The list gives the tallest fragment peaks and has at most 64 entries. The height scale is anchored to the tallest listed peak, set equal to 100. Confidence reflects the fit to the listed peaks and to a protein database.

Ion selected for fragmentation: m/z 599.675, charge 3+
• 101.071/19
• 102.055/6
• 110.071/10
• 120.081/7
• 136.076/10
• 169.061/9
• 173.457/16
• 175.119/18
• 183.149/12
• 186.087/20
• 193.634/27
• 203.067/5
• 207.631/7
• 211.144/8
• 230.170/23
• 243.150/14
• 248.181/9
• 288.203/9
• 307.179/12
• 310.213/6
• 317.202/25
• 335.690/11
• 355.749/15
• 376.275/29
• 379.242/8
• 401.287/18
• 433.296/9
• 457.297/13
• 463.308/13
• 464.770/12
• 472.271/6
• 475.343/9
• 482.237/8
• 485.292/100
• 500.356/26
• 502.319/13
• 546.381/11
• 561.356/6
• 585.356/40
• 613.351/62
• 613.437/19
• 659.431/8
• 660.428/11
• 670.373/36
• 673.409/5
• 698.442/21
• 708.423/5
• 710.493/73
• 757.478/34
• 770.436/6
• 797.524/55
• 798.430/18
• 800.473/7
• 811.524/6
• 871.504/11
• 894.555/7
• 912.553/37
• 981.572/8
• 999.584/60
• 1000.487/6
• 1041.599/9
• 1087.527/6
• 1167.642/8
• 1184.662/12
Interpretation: (tmt)-SPAQGQSDSPIVLLR
Match confidence: 0.99
Mods: a TMT 6/10/11-plex tag on the N-terminus
Calculated mass: 1795.9995 Da
Share of listed intensity explained: 67%
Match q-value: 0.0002
Order not fixed by the main ion series: P2-A3
Marked peaks:
* 101.071 = immonium Q
* 175.119 = y1
* 183.149 = internal PI-CO
* 186.087 = internal QG
* 203.067 = internal SD
* 211.144 = internal PI
* 230.170 = whole tag
* 288.203 = y2
* 310.213 = internal PIV
* 317.202 = b1
* 355.749 = y6++
* 401.287 = y3
* 457.297 = a3
* 482.237 = internal PAQGQ
* 485.292 = b3
* 500.356 = y4
* 585.356 = a4
* 613.351 = b4
* 613.437 = y5
* 670.373 = b5
* 710.493 = y6
* 770.436 = a6
* 797.524 = y7
* 798.430 = b6
* 912.553 = y8
* 981.572 = y9-H2O
* 999.584 = y9
* 1000.487 = b8
* 1087.527 = b9
* 1167.642 = y11-NH3
* 1184.662 = y11

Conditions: Origin (species): Homo sapiens. Recorded for this sample: material: sperm from semen; clinical group: normal. The enzyme used for digestion was trypsin. MS instrument: Orbitrap Fusion | fragmentation: HCD.